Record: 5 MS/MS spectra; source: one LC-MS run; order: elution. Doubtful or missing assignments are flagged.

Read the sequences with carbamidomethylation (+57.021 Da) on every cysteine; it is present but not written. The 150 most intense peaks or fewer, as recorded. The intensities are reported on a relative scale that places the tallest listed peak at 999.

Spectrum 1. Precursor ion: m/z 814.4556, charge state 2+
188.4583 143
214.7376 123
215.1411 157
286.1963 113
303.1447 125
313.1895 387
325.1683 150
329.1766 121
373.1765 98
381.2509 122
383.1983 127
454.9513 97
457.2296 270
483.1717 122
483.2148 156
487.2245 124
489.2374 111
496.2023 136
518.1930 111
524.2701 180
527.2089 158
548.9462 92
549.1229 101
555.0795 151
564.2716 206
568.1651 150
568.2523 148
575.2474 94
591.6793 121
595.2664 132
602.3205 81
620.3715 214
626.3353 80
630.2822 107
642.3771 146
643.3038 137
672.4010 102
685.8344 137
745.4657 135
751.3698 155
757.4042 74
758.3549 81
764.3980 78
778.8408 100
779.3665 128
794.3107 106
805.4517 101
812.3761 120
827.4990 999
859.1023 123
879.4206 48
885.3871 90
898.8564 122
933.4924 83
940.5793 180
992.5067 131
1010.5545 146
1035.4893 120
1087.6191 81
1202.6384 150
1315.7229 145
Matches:
1. QALLDM(ox)LPILTDLR: highly likely, 90%
Intensity explained: 26%
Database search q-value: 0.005
Order not fixed by the main ion series: Q1-L3, P8-R14
Assigned peaks:
313.1895  b3
489.2374  int LLDM(ox)
524.2701  b5-NH3
805.4517  precursor-H2O^2+
827.4990  y7
940.5793  y8
1087.6191  y9
1202.6384  y10
1315.7229  y11

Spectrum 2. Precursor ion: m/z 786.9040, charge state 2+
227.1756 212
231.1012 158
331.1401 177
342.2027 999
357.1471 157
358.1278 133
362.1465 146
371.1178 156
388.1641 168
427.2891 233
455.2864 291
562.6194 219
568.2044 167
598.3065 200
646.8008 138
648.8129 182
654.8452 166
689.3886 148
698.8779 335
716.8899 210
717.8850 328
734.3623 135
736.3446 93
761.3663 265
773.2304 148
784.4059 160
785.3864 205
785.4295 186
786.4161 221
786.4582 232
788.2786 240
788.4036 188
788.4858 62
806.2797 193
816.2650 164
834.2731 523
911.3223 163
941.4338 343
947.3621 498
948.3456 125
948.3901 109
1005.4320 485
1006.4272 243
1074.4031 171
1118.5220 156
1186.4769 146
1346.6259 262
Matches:
1. LLDILEDYLM(ox)YR: almost certain, 99%
Intensity explained: 35%
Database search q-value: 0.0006
Order not fixed by the main ion series: E6-D7, L9-R12
Assigned peaks:
227.1756  b2
342.2027  b3
427.2891  a4
455.2864  b4
598.3065  y4
761.3663  y5
941.4338  y7-CH4SO
1005.4320  y7
1006.4272  y7 iso1
1118.5220  y8
1346.6259  y10

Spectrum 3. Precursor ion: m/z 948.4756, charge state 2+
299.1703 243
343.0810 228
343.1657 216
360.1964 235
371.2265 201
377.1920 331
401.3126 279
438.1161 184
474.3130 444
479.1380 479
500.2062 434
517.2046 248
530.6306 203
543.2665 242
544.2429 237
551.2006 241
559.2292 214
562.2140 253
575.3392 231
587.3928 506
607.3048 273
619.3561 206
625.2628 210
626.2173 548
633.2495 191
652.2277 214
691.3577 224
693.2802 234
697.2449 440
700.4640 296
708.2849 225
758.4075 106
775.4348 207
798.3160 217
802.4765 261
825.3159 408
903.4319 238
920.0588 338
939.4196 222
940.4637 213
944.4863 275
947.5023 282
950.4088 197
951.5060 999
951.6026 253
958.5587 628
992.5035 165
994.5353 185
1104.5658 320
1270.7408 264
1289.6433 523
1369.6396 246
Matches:
1. SEDM(ox)FAQIEEIIISVR: highly likely, 90%
Intensity explained: 29%
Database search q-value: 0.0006
Order not fixed by the main ion series: S1-M4, I13-R16
Assigned peaks:
474.3130  y4
479.1380  b4
562.2140  b5-CH4SO
587.3928  y5
626.2173  b5
633.2495  b6-CH4SO
697.2449  b6
700.4640  y6
825.3159  b7
958.5587  y8
1270.7408  y11

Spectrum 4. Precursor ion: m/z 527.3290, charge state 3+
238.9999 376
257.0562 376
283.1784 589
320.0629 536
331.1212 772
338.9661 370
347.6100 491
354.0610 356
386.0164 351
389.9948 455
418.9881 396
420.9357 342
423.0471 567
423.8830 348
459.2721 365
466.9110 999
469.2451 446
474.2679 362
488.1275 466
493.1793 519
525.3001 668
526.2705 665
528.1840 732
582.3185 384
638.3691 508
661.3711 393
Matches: unassigned

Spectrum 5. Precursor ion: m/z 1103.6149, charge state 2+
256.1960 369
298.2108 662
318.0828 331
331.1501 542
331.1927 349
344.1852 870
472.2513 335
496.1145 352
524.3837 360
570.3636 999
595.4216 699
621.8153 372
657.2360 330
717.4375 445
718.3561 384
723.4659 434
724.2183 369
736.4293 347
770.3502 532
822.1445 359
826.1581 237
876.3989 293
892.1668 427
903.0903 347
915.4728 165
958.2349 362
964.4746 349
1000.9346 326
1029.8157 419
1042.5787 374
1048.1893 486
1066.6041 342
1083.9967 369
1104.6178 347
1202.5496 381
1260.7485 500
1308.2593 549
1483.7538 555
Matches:
1. LLALIAQGFDVSNFFPQVVK: highly likely, 90%
Intensity explained: 28%
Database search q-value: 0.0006
Order not fixed by the main ion series: L1-A3, G8-D10, V11-F14, P16-K20
Assigned peaks:
298.2108  b3
524.3837  b5
570.3636  y5
595.4216  b6
717.4375  y6
723.4659  b7
1042.5787  b10
1483.7538  y13

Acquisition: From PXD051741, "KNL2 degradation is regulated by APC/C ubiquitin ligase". This one is from Arabidopsis thaliana. Conditions of this sample: extract: IgG bead affinity purification, in-gel tryptic digest. The digestion used trypsin. Note that the instrument was maXis.